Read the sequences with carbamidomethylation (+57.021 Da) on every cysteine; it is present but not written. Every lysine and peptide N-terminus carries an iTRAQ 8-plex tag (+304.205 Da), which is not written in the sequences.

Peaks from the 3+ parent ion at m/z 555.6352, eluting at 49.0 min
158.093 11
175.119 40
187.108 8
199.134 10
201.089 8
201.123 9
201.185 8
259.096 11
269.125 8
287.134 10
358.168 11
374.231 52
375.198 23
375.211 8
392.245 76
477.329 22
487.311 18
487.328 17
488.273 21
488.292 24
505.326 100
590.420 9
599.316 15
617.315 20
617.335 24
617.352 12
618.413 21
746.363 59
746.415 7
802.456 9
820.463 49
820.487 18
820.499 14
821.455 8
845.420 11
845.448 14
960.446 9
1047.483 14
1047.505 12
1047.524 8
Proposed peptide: SLLSDVEELAER
Match confidence: secure, 99%
Elemental formula: C64[13C]7H121N18[15N]O26
Calculated mass: 1663.8935 Da
Error: -5.9 ppm
Share of listed intensity explained: 68%
Cleavages seen: 10 of 11
Assignments: 158.093 (y(1)-NH3) | 175.119 (y(1)) | 201.123 (internal LS) | 287.134 (y(2)-NH3) | 358.168 (y(3)-NH3) | 375.198 (y(3)) | 392.245 (b(1)) | 477.329 (a(2)) | 487.311 (b(2)-H2O) | 488.273 (y(4)) | 505.326 (b(2)) | 590.420 (a(3)) | 599.316 (y(5)-H2O) | 617.335 (y(5)) | 618.413 (b(3)) | 746.363 (y(6)) | 802.456 (b(5)-H2O) | 820.463 (b(5)) | 845.448 (y(7)) | 960.446 (y(8)) | 1047.505 (y(9))

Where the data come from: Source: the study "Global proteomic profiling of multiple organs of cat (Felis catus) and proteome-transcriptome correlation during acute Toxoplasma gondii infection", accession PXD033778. Source species: Felis catus. Sample conditions: time: 7 days post-infection. Digest: trypsin. Instrument = TripleTOF 5600.